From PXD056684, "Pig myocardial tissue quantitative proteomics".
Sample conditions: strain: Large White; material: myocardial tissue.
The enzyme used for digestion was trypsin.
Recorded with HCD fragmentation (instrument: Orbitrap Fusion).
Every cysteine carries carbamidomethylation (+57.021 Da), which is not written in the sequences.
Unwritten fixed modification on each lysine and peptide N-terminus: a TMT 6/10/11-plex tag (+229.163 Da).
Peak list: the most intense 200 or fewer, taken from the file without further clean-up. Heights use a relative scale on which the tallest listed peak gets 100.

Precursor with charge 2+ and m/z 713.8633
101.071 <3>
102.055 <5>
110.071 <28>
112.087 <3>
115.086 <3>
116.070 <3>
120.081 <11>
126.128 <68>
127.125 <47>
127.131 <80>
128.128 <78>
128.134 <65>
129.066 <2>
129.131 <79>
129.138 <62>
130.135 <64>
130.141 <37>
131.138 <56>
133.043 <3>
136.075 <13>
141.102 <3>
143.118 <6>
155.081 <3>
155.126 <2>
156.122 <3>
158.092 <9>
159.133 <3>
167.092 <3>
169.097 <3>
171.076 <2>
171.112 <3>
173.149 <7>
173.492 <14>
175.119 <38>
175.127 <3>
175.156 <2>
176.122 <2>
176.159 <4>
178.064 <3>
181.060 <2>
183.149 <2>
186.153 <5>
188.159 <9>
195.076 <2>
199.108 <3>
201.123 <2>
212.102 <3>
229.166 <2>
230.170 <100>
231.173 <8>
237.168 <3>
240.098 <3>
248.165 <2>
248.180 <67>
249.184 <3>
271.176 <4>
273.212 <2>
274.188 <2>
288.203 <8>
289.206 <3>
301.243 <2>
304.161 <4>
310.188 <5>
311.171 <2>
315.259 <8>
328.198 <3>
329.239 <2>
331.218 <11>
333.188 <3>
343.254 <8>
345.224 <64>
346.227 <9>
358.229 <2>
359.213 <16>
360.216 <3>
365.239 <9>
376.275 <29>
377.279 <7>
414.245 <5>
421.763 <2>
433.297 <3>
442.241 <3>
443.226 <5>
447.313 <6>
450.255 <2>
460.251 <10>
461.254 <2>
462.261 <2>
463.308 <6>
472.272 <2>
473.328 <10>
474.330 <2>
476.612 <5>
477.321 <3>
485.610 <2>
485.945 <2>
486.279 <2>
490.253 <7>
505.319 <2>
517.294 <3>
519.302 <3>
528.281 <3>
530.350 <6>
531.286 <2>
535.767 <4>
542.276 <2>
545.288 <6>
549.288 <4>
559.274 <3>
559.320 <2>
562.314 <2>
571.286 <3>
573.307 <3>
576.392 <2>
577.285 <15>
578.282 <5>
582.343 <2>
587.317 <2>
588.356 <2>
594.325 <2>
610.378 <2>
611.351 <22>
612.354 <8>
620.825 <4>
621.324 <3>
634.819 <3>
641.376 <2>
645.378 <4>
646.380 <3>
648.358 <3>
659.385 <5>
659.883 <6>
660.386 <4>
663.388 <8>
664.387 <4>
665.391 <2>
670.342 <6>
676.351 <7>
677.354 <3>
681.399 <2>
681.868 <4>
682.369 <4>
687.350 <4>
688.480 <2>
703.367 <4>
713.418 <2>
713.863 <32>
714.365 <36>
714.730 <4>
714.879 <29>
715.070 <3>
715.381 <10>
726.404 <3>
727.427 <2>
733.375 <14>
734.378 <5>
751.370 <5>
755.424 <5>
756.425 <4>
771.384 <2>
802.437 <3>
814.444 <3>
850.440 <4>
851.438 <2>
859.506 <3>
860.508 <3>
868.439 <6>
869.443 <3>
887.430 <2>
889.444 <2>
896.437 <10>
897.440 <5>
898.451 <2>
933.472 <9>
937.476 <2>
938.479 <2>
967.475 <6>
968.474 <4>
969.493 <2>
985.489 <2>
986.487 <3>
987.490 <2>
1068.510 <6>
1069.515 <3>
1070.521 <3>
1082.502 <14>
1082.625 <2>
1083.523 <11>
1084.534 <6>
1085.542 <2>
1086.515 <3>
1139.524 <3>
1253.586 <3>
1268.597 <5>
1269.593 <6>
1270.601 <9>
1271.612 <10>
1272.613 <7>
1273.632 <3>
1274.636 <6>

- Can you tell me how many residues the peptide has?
  A total of 11 residues.

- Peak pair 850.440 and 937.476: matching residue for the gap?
  The distance between the peaks is 87.036, which fits the residue mass of serine (S), 87.032.

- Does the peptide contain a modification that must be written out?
  Yes. Modification entry: deamidation on N8.

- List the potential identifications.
    EMSVGYAN(deam)GIR: firm, 99%

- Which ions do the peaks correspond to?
  230.170 = whole tag | 127.131 = reporter ion | 129.131 = reporter ion | 128.128 = reporter ion | 126.128 = reporter ion | 128.134 = reporter ion | 130.135 = reporter ion | 345.224 = y3 | 129.138 = reporter ion | 131.138 = reporter ion | 127.125 = reporter ion | 175.119 = y1 | 130.141 = reporter ion | 714.365 = parent++ 13C | 713.863 = parent++ | 359.213 = b1 | 577.285 = b3 | 1082.502 = b8 | 733.375 = b5 | 136.075 = immonium Y | 331.218 = a1 | 896.437 = b6 | 460.251 = y4 | 346.227 = y3 13C | 158.092 = y1-NH3 | 231.173 = whole tag 13C | 288.203 = y2 | 676.351 = b4 | 490.253 = b2 | 967.475 = b7 | 1068.510 = y10 | 868.439 = a6 | 734.378 = b5 13C | 751.370 = y7 | 897.440 = b6 13C | 443.226 = y4-NH3 | 102.055 = immonium E | 968.474 = b7 13C | 549.288 = a3 | 271.176 = y2-NH3 | 850.440 = y8 | 1070.521 = y10 13C2 | 869.443 = a6 13C | 1139.524 = b9 | 1069.515 = y10 13C | 442.241 = y4-H2O | 648.358 = a4 | 677.354 = b4 13C | 559.274 = b3-H2O | 328.198 = y3-NH3 | 112.087 = immonium R-NH3 | 289.206 = y2 13C | 360.216 = b1 13C | 851.438 = y8 13C | 938.479 = y9 13C | 531.286 = y5 | 462.261 = a2 | 176.122 = y1 13C | 461.254 = y4 13C | 937.476 = y9 | 898.451 = b6 13C2

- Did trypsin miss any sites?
  It has none.

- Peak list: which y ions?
  y1, y2, y3, y4, y5, y7, y8, y9 and y10.

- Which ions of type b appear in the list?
  b1, b2, b3, b4, b5, b6, b7, b8 and b9.

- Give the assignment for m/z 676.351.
  At m/z 676.351: b4, corresponding to the first 4 residues (EMSV), charge 1+.